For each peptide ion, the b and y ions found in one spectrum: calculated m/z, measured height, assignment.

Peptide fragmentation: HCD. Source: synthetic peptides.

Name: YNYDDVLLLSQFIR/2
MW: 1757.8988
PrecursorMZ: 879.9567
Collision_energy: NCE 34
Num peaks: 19
175.119 27 y1
278.114 67 b2
288.203 7 y2
435.271 11 y3
441.177 6 b3
556.204 6 b4
563.330 12 y4
650.362 63 y5
671.231 6 b5
763.446 76 y6
770.299 3 b6
876.530 89 y7
883.383 3 b7
989.614 100 y8
1088.683 38 y9
1203.710 37 y10
1318.737 55 y11
1481.800 37 y12
1595.843 4 y13

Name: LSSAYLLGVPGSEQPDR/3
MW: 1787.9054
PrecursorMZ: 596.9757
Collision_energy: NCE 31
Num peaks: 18
175.119 78 y1
201.123 35 b2
290.146 12 y2
366.170 4 y6++
387.199 17 y3
443.207 85 y8++
492.741 3 y9++
515.257 42 y4
522.256 12 b5
635.340 5 b6
644.300 5 y5
731.332 35 y6
751.386 1 y14++
788.353 37 y7
805.445 10 b8
885.406 100 y8
904.514 4 b9
1041.496 3 y10

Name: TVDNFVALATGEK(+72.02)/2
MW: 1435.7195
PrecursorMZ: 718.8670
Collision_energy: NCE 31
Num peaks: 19
201.123 100 b2
219.134 12 y1
316.150 81 b3
348.177 3 y2
405.198 32 y3
430.193 8 b4
506.246 45 y4
561.295 13 y10++
577.283 47 y5
690.367 36 y6
747.367 1 b7
761.404 93 y7
860.472 60 y8
931.488 16 b9
1007.541 25 y9
1032.536 1 b10
1089.557 4 b11
1121.584 16 y10
1236.611 53 y11